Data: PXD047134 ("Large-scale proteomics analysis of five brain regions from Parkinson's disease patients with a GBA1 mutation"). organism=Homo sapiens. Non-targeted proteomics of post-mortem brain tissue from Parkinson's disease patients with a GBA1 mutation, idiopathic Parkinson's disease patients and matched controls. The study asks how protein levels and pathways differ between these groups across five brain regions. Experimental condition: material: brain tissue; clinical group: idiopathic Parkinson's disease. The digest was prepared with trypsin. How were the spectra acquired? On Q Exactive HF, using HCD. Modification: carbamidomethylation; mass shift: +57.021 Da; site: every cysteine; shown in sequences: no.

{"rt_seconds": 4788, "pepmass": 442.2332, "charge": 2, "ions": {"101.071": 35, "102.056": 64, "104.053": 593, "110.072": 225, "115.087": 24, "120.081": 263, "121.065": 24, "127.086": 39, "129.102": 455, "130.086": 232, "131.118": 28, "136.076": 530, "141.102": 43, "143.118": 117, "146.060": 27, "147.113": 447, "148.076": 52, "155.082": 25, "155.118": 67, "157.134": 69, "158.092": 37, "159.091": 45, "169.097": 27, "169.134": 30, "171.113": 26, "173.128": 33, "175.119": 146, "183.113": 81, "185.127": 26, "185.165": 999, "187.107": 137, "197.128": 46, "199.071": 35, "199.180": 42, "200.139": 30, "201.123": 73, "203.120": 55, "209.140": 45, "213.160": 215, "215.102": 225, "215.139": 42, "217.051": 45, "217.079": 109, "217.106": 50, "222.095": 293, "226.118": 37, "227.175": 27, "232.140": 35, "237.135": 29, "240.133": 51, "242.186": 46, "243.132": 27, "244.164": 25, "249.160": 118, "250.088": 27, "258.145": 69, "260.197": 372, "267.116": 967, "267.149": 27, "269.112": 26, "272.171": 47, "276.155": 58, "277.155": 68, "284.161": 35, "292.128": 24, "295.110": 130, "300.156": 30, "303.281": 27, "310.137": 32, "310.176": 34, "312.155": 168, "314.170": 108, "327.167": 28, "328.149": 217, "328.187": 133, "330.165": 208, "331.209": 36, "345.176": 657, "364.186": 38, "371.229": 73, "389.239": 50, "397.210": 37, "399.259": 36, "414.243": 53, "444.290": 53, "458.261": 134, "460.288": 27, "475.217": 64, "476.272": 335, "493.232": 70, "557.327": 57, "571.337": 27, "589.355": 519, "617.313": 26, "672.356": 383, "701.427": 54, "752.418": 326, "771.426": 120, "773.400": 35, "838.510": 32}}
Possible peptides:
* MYISELK, confident
Mods: none | Formula: C40H66N8O12S | Calculated monoisotopic mass: 882.4521 Da | Precursor mass error: -0.3 ppm | Share of listed intensity explained: 45% | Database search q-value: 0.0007 | From protein: Microtubule-actin cross-linking factor 1, isoforms 1/2/3/4/5 (MACF1, Q9UPN3) | Order taken from the database: none
Ion assignments: 102.06 -> Imm-E, 104.05 -> Imm-M, 129.10 -> y1-H2O+, 130.09 -> y1-NH3+, 136.08 -> Imm-Y, 147.11 -> y1+, 242.19 -> y2-H2O+, 260.20 -> y2+, 267.12 -> a2+, 295.11 -> b2+, 312.16 -> internal ISE-H2O, 330.17 -> internal ISE, 364.19 -> internal YIS, 371.23 -> y3-H2O+, 389.24 -> y3+, 458.26 -> y4-H2O+, 476.27 -> y4+, 493.23 -> internal YISE, 589.36 -> y5+, 752.42 -> y6+